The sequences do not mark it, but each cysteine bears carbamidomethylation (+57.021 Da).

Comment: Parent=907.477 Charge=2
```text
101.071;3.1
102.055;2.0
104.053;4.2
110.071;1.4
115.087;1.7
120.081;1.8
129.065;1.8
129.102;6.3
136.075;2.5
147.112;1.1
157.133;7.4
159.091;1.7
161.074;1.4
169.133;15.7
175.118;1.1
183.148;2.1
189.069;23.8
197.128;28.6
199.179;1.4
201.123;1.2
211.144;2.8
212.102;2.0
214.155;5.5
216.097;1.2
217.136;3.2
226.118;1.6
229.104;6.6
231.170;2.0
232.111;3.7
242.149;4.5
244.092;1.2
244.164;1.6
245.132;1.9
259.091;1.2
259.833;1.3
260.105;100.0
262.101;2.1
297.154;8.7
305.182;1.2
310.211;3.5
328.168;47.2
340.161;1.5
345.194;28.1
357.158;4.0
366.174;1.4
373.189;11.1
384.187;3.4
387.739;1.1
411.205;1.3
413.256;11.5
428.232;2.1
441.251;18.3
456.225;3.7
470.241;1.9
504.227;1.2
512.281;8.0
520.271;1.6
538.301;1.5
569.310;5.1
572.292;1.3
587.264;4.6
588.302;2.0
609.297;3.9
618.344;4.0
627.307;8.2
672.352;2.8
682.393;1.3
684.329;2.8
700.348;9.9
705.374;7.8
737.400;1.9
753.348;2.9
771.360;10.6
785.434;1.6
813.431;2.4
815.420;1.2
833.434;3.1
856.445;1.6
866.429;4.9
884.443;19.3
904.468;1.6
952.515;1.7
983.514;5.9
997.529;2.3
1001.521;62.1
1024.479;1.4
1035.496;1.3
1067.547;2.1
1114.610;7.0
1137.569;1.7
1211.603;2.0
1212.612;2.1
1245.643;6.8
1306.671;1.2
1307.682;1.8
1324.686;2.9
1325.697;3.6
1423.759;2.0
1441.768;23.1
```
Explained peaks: [(101.071, "immonium Q"), (104.053, "immonium M"), (129.065, "int GA"), (161.074, "a(2)"), (169.133, "int PV-CO"), (183.148, "int IP-CO"), (189.069, "b(2)"), (197.128, "int PV"), (201.123, "int SI"), (211.144, "int IP"), (216.097, "int QS"), (217.136, "int MI-CO"), (231.170, "y(2)"), (232.111, "a(3)"), (242.149, "int GAI"), (245.132, "int MI"), (260.105, "b(3)"), (297.154, "int PAQ"), (310.211, "int IPV"), (328.168, "int PVM"), (345.194, "a(4)"), (373.189, "b(4)"), (384.187, "int PAQS"), (441.251, "int IPVM"), (470.241, "b(5)"), (512.281, "int PAQSK"), (538.301, "int PVMIP"), (569.310, "b(6)"), (618.344, "y(6)"), (627.307, "int PAQSKD"), (672.352, "a(7)"), (700.348, "b(7)"), (705.374, "y(7)"), (785.434, "a(8)"), (813.431, "b(8)"), (815.420, "y(8)-H2O"), (833.434, "y(8)"), (904.468, "y(9)"), (983.514, "y(10)-H2O"), (1001.521, "y(10)"), (1114.610, "y(11)"), (1245.643, "y(12)"), (1307.682, "b(13)-NH3"), (1423.759, "y(14)-H2O"), (1441.768, "y(14)")]
Hits:
#1 MGAIPVMIPAQSKDGSIV | 0.99
PTMs: none; Chemical formula: C79H136N20O24S2; Share of listed intensity explained: 75%; Protein: Coxsackievirus and adenovirus receptor (CXADR, P78310); Position in protein: 348-365; Measured neutral mass: 1812.939 Da; Order not fixed by the main ion series: M1-G2, K13-S16, I17-V18

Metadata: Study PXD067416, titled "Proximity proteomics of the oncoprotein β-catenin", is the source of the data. Organism of origin: Homo sapiens. Experimental condition: strain: HEK293T; material: cells, streptavidin pull-down of biotinylated proteins; treatment: biotin; dose: 500 µM biotin; time: 3 h biotin labelling; medium: DMEM with 10% fetal bovine serum. Digest: trypsin. Mass spectrometer: LTQ Orbitrap Velos. Fragmentation method: HCD.